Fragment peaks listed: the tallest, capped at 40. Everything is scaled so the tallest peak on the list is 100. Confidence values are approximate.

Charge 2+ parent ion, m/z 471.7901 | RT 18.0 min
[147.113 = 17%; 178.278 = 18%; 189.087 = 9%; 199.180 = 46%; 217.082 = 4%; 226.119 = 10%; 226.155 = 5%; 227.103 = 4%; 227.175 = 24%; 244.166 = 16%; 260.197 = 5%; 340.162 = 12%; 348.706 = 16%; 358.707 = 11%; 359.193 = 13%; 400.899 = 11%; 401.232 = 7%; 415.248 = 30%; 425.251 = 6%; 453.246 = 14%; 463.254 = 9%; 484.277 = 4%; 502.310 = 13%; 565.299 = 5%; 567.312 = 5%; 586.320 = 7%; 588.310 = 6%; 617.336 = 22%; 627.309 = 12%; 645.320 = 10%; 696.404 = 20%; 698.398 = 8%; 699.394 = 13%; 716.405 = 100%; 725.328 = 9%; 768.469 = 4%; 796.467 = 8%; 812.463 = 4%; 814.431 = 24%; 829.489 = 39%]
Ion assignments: y(1) +K (147.113), y(4) +RQA (502.310), y(5) +D (617.336), y(6) +V (716.405), y(6)^2 (358.707), y(7) +L (829.489), y(7)^2 (415.248), b(2) +IL (227.175), b(7) (796.467), y(6)-H2O (698.398), y(7)-NH3 (812.463), a(2) (199.180), a(7) (768.469)
Best candidate: ILVDRQAK (near certain, 99%)
Modifications: none
Calculated monoisotopic mass: 941.5658 Da
Intensity explained: 54%
Cleavages seen: 5 of 7
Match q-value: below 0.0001
Neutral mass: 941.566 Da
Order not shown by the fragments: R5-A7

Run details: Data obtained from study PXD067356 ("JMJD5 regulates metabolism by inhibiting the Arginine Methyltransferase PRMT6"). The study covers Homo sapiens and Mus musculus. Conditions of this sample: genotype: JMJD5 catalytically dead mutant. The proteins had been digested by trypsin. How were the spectra acquired? On Orbitrap Fusion Lumos, using HCD.